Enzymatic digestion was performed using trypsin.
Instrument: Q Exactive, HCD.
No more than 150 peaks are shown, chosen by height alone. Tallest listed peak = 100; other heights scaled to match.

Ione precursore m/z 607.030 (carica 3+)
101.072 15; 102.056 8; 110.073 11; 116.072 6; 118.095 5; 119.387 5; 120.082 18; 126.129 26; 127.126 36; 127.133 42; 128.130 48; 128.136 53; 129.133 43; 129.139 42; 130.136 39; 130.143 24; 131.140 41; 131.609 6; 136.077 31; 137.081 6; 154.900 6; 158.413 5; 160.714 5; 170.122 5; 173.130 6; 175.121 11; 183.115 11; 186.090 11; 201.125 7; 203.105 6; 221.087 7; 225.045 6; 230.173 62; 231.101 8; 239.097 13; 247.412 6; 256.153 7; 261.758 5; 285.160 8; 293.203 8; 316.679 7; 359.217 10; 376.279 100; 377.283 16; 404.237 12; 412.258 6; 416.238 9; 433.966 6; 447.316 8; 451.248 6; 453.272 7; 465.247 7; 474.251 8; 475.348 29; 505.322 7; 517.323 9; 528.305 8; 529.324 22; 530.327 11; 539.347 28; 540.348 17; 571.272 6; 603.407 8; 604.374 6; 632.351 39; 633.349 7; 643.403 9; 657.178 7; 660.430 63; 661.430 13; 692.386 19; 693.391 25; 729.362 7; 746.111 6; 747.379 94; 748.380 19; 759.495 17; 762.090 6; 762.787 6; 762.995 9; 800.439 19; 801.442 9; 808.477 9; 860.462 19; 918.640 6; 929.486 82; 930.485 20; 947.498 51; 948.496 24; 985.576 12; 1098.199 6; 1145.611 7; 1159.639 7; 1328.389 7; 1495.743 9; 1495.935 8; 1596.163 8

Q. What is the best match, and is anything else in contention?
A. (tmt)-SSLDDLSIVGQVK(tmt) - 99%

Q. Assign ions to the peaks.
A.
- 376.279: y1
- 475.348: y2
- 603.407: y3
- 660.430: y4
- 759.495: y5
- 404.237: b2
- 517.323: b3
- 632.351: b4
- 747.379: b5
- 860.462: b6
- 947.498: b7
- 643.403: y4-17
- 729.362: b5-18
- 929.486: b7-18
- 173.130: int. SL-28
- 183.115: int. SL-18
- 186.090: int. GQ
- 201.125: int. SL
- 285.160: int. VGQ
- 101.072: Imm-Q
- 230.173: whole tag
- 126.129: tag reporter
- 127.126: tag reporter
- 127.133: tag reporter
- 128.130: tag reporter
- 128.136: tag reporter
- 129.133: tag reporter
- 129.139: tag reporter
- 130.136: tag reporter
- 130.143: tag reporter
- 131.140: tag reporter
- 377.283: y1+i
- 633.349: b4+i
- 661.430: y4+i
- 748.380: b5+i
- 930.485: b7-18+i
- 948.496: b7+i

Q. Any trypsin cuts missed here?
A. Missed cleavages: none.

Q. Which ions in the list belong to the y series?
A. y1, y2, y3, y4 and y5.

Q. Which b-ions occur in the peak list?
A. b2, b3, b4, b5, b6 and b7.